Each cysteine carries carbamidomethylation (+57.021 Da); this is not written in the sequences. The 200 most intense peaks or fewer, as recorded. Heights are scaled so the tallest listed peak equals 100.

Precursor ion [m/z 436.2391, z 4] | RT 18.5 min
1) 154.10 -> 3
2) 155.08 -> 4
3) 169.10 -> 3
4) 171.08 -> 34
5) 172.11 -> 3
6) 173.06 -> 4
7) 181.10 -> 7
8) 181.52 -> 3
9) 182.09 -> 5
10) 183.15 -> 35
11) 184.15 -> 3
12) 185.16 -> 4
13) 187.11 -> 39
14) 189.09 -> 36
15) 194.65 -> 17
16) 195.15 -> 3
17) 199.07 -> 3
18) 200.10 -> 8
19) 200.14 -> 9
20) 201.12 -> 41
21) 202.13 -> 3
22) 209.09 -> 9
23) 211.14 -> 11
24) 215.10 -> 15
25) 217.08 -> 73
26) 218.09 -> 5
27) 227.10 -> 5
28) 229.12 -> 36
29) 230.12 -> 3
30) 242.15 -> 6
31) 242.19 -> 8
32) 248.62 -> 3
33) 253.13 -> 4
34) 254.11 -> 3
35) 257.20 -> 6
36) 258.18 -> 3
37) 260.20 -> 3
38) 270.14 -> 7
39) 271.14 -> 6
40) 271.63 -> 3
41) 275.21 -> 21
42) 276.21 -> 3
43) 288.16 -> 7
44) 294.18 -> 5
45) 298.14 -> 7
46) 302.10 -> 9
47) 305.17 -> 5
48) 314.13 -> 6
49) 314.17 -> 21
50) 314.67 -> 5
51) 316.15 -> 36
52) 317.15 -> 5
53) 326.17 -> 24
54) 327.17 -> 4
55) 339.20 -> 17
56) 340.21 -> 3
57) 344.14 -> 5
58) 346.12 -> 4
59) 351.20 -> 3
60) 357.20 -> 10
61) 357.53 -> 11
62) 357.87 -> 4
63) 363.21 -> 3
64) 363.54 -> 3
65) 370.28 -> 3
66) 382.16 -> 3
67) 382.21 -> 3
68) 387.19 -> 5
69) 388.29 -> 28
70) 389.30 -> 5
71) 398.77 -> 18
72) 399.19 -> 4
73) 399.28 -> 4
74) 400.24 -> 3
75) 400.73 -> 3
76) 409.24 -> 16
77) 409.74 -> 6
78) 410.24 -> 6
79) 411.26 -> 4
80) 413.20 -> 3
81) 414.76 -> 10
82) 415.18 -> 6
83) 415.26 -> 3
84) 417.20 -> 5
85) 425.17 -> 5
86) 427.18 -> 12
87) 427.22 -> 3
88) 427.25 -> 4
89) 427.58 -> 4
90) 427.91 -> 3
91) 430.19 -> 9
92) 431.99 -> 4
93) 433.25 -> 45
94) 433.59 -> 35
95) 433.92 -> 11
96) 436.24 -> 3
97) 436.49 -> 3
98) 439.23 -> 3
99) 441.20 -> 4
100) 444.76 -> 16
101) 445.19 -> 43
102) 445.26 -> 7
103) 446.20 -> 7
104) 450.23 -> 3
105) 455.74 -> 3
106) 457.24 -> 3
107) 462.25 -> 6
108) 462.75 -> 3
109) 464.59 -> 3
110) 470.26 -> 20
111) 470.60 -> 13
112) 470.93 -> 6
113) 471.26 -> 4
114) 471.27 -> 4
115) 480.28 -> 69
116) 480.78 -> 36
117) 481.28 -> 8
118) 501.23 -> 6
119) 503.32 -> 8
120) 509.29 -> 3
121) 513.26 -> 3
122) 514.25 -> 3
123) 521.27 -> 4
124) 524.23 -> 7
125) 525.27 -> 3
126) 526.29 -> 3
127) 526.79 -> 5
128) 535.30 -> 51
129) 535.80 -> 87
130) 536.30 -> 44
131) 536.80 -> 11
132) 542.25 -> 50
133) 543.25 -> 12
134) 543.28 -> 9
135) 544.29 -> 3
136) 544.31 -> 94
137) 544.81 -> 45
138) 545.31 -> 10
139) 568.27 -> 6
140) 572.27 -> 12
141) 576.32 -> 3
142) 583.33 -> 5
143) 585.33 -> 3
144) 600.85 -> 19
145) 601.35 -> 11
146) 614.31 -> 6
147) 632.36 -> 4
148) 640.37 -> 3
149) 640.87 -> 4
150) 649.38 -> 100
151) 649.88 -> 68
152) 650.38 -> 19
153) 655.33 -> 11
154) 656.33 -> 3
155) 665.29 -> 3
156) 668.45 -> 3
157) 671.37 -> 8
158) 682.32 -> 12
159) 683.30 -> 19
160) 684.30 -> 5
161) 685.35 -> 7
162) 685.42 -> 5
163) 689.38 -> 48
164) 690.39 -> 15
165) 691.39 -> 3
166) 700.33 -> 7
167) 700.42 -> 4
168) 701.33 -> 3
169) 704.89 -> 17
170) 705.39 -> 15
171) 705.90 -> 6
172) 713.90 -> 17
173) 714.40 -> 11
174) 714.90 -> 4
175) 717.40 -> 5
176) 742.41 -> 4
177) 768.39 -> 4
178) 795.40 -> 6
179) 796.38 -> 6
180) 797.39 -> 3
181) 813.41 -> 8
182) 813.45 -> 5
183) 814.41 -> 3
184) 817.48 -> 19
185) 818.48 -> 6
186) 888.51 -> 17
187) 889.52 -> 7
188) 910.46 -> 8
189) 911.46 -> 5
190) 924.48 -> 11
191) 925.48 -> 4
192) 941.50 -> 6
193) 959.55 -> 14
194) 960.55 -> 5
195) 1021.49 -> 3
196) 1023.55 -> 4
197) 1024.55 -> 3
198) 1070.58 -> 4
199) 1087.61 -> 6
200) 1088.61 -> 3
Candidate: TDVEPIQAAKGEDIKK
Estimated confidence: 0.99
Molecular formula: C75H128N20O27 | Theoretical neutral mass: 1740.9258 Da | Explained intensity: 77% | Cleavages seen: 13 of 15 | Precursor neutral mass: 1740.927 Da
Assigned peaks:
  275.21 y2
  388.29 y3
  194.65 y3++
  503.32 y4
  632.36 y5
  689.38 y6
  817.48 y7
  409.24 y7++
  888.51 y8
  444.76 y8++
  959.55 y9
  480.28 y9++
  1087.61 y10
  544.31 y10++
  363.21 y10+++
  600.85 y11++
  649.38 y12++
  433.25 y12+++
  713.90 y13++
  509.29 y14+++
  217.08 b2
  316.15 b3
  445.19 b4
  542.25 b5
  655.33 b6
  257.20 y2-H2O
  258.18 y2-NH3
  370.28 y3-H2O
  671.37 y6-H2O
  400.24 y7-H2O++
  400.73 y7-NH3++
  471.27 y9-H2O++
  1070.58 y10-NH3
  535.30 y10-H2O++
  535.80 y10-NH3++
  640.37 y12-H2O++
  640.87 y12-NH3++
  704.89 y13-H2O++
  199.07 b2-H2O
  298.14 b3-H2O
  427.18 b4-H2O
  524.23 b5-H2O
  189.09 a2
  288.16 a3
  417.20 a4
  514.25 a5
  431.99 precursor-NH3++++
  436.24 precursor++++
  172.11 QA-CO internal
  183.15 PI-CO internal
  187.11 DV-CO internal
  200.10 QA internal
  200.14 AK internal
  201.12 VE-CO internal
  209.09 EP-H2O internal
  211.14 PI internal
  215.10 DV internal
  227.10 EP internal
  229.12 VE internal
  242.15 IQ internal
  242.19 IK internal
  271.14 QAA internal
  302.10 GED internal
  326.17 VEP internal
  339.20 PIQ internal
  344.14 DVE internal
  410.24 PIQA internal
  415.18 GEDI internal
  430.19 KGED internal
  441.20 DVEP internal
  184.15 PI-CO internal isotope
  195.15 y3++ isotope
  202.13 VE-CO internal isotope
  218.09 b2 isotope
  230.12 VE internal isotope
  276.21 y2 isotope
  317.15 b3 isotope
  327.17 VEP internal isotope
  340.21 PIQ internal isotope
  363.54 y10+++ isotope
  389.30 y3 isotope
  409.74 y7++ isotope
  433.59 y12+++ isotope
  433.92 y12+++ 2nd isotope
  436.49 precursor++++ isotope
  445.26 y8++ isotope
  446.20 b4 isotope
  480.78 y9++ isotope
  481.28 y9++ 2nd isotope
  536.30 y10-NH3++ isotope
  536.80 y10-NH3++ 2nd isotope
  543.25 b5 isotope
  544.81 y10++ isotope
  545.31 y10++ 2nd isotope
  601.35 y11++ isotope
  649.88 y12++ isotope
  650.38 y12++ 2nd isotope
  656.33 b6 isotope
  690.39 y6 isotope
  691.39 y6 2nd isotope
  705.39 y13-H2O++ isotope
  705.90 y13-H2O++ 2nd isotope
  714.40 y13++ isotope
  714.90 y13++ 2nd isotope
  818.48 y7 isotope
  889.52 y8 isotope
  960.55 y9 isotope
  1088.61 y10 isotope

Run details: Taxonomy: Chlamydomonas reinhardtii. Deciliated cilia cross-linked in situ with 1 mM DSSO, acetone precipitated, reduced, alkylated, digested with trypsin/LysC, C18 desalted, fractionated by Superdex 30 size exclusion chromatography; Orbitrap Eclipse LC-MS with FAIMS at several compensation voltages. Digestion protease: trypsin. The measurements were made on Orbitrap Eclipse.